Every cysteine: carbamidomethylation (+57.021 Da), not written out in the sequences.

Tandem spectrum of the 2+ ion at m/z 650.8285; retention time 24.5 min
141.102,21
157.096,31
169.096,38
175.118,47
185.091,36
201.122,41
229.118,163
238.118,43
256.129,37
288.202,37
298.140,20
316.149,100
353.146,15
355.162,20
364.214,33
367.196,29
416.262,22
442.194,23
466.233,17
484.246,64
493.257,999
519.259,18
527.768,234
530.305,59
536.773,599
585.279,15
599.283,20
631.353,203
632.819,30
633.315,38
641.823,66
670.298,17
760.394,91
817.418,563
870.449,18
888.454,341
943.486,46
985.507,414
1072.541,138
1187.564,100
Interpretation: LDSPAGETNQLR
Confidence: 0.99
Modifications: none; Protein: L-glutamate gamma-semialdehyde dehydrogenase (rocA2, A0A0D8FUP3); Protein's organism: Ferrimicrobium acidiphilum; Neutral mass: 1299.642 Da
Peaks accounted for: y1 (175.12), y2 (288.20), y3 (416.26), y4 (530.31), y5 (631.35), y6 (760.39), y7 (817.42), y8 (888.45), y9 (985.51), y9(2+) (493.26), y10 (1072.54), y10(2+) (536.77), y11 (1187.56), b2 (229.12), b3 (316.15), b5 (484.25), b7 (670.30), y8-H2O (870.45), y10-H2O(2+) (527.77), y11-H2O(2+) (585.28), b3-H2O (298.14), b5-H2O (466.23), a2 (201.12), p-H2O(2+) (641.82), internal PA-CO (141.10), internal SP-CO (157.10), internal PA (169.10), internal SP (185.09), internal SPA-H2O (238.12), internal SPA (256.13), internal PAGE (355.16)

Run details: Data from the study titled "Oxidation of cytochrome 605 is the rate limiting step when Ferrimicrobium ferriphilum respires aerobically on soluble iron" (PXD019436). Origin (species): Ferrimicrobium acidiphilum DSM 19497. Recorded for this sample: strain: DSM 19497; material: cells. The proteins had been digested by trypsin. Instrument: Orbitrap Fusion, HCD.